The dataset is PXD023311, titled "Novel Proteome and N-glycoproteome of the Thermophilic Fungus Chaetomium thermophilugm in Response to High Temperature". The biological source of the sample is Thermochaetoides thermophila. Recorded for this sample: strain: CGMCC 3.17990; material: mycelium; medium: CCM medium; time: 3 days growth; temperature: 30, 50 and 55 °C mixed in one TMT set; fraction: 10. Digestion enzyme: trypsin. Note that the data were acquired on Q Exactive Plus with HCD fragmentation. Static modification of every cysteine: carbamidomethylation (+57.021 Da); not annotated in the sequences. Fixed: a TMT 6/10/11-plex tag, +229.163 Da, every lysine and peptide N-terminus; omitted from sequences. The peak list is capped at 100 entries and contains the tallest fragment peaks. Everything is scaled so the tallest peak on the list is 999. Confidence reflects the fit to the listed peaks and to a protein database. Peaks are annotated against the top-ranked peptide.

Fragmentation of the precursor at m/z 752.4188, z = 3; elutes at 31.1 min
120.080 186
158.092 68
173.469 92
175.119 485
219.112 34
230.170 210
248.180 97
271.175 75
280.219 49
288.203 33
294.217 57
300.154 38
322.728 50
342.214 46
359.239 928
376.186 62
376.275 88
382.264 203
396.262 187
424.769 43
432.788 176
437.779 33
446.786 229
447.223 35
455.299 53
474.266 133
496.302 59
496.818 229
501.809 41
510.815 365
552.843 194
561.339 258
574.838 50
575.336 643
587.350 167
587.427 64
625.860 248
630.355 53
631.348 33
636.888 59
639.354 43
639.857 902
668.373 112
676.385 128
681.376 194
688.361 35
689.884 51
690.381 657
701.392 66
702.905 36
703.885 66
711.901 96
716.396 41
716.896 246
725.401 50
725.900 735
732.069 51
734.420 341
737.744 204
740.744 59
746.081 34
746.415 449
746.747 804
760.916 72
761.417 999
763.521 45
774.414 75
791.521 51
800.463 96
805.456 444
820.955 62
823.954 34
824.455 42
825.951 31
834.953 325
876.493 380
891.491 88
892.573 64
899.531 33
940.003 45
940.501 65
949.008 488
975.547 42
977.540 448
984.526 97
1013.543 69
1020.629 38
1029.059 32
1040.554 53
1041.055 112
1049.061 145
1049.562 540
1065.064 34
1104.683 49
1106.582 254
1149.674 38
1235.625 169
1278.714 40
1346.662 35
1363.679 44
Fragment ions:
- imm(F), 120.080
- y1-NH3, 158.092
- y1, 175.119
- int(AF), 219.112
- tag ion, 230.170
- y2-NH3, 271.175
- y2, 288.203
- b1²⁺, 294.217
- int(LDA), 300.154
- b2²⁺, 322.728
- y3-NH3, 342.214
- y3, 359.239
- int(FLD), 376.186
- b3²⁺, 396.262
- b4-H2O²⁺, 437.779
- b4²⁺, 446.786
- int(AFLD), 447.223
- y4, 474.266
- b5-H2O²⁺, 501.809
- b5²⁺, 510.815
- b6²⁺, 575.336
- y5, 587.350
- b1, 587.427
- b7-NH3²⁺, 631.348
- b7²⁺, 639.857
- b8-H2O²⁺, 681.376
- b8²⁺, 690.381
- b9-H2O²⁺, 716.896
- b9²⁺, 725.900
- y6, 734.420
- precursor-H2O³⁺, 746.415
- precursor-NH3³⁺, 746.747
- b10²⁺, 761.417
- a3, 763.521
- b3, 791.521
- y7, 805.456
- b11-H2O²⁺, 825.951
- b11²⁺, 834.953
- y8, 876.493
- b12²⁺, 891.491
- b13-H2O²⁺, 940.003
- b13-NH3²⁺, 940.501
- b13²⁺, 949.008
- y9, 977.540
- b14²⁺, 984.526
- b5, 1020.629
- y10, 1106.582
- b6, 1149.674
- y11, 1235.625
- b7, 1278.714
- y12-NH3, 1346.662
- y12, 1363.679
Match: KGFTQEETAAFLDALR
Confidence in the match: 99%
Chemical formula: C96[13C]8H165N23[15N]2O30; Bond coverage: 15 of 15; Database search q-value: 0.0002; Measured neutral mass: 2254.235 Da; Order taken from the database: none